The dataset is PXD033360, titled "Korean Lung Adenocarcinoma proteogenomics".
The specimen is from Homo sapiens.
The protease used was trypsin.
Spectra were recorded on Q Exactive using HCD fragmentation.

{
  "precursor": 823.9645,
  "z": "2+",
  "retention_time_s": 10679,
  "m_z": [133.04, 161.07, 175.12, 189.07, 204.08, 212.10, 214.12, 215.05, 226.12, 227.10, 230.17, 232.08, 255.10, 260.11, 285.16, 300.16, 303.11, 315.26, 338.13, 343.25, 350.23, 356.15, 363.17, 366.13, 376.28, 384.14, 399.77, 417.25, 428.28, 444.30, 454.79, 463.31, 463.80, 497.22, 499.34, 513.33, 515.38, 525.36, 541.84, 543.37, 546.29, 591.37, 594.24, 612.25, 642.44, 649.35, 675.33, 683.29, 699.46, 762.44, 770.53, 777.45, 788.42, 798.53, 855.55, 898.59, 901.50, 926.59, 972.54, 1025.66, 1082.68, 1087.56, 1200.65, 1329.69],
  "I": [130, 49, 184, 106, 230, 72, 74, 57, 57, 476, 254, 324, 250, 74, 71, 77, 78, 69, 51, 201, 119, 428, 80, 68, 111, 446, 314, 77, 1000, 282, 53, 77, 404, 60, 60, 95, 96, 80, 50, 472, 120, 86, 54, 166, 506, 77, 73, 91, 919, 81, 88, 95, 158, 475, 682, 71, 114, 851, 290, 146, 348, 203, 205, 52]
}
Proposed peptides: {"(tmt)-ITVVGVGAVGMAC(cam)AI": "99%"}
Modifications: a TMT 6/10/11-plex tag on the N-terminus and carbamidomethylation on C13 | Calculated monoisotopic mass: 1645.9098 Da | Precursor mass error: +2.8 ppm | Share of listed intensity explained: 46% | Bonds covered: 11 of 14 | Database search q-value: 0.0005 | Residues the ladder does not order: M11-A12, C13-I15
Ion assignments: 133.04 is imm C(cam) | 214.12 is internal GVG | 230.17 is cleaved tag | 260.11 is internal GMA | 285.16 is internal GVGA | 303.11 is internal AC(cam)A | 315.26 is a1 | 343.25 is b1 | 363.17 is y3 | 444.30 is b2 | 515.38 is a3 | 525.36 is b3-H2O | 543.37 is b3 | 642.44 is b4 | 699.46 is b5 | 770.53 is a6 | 798.53 is b6 | 855.55 is b7 | 898.59 is a8 | 926.59 is b8 | 1025.66 is b9 | 1082.68 is b10